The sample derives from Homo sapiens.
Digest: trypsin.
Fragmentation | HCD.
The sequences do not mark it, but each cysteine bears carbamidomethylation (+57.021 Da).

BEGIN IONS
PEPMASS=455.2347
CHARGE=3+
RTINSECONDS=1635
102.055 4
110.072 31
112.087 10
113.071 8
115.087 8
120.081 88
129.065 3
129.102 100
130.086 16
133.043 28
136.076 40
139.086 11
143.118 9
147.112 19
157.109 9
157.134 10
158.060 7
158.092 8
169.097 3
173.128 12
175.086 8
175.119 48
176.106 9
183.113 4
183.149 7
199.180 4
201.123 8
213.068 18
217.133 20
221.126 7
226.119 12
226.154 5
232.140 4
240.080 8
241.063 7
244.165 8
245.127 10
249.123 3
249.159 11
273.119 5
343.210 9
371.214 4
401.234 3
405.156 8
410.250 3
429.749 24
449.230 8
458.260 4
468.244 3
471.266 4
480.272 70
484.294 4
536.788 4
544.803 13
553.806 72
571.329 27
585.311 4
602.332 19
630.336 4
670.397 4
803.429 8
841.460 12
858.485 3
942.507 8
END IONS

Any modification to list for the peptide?
No modification to report.

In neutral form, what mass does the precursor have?
Using (m/z − 1.00728) × 3, the mass is 1362.682 Da.

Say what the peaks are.
112.09 -> Imm-R-NH3, 120.08 -> Imm-F, 133.04 -> a1, 157.11 -> y1-H2O, 158.09 -> y1-NH3, 173.13 -> internal-SI-CO, 175.12 -> y1, 183.11 -> internal-SI-H2O, 201.12 -> internal-SI, 217.13 -> internal-PF-CO, 221.13 -> internal-FT-CO, 232.14 -> y2, 240.08 -> b2-H2O, 245.13 -> internal-PF, 249.12 -> internal-FT, 273.12 -> internal-TGN, 371.21 -> y3-NH3, 401.23 -> y7^2+, 405.16 -> b3, 429.75 -> y8^2+, 449.23 -> precursor-H2O^3+, 471.27 -> y9-H2O^2+, 480.27 -> y9^2+, 484.29 -> y4-NH3, 544.80 -> y10-H2O^2+, 553.81 -> y10^2+, 571.33 -> y5-NH3, 602.33 -> y11^2+, 670.40 -> y6-NH3, 841.46 -> y8-NH3, 858.49 -> y8, 942.51 -> y9-NH3

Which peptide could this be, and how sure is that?
CPFTGNVSIRGR (confidence 0.99)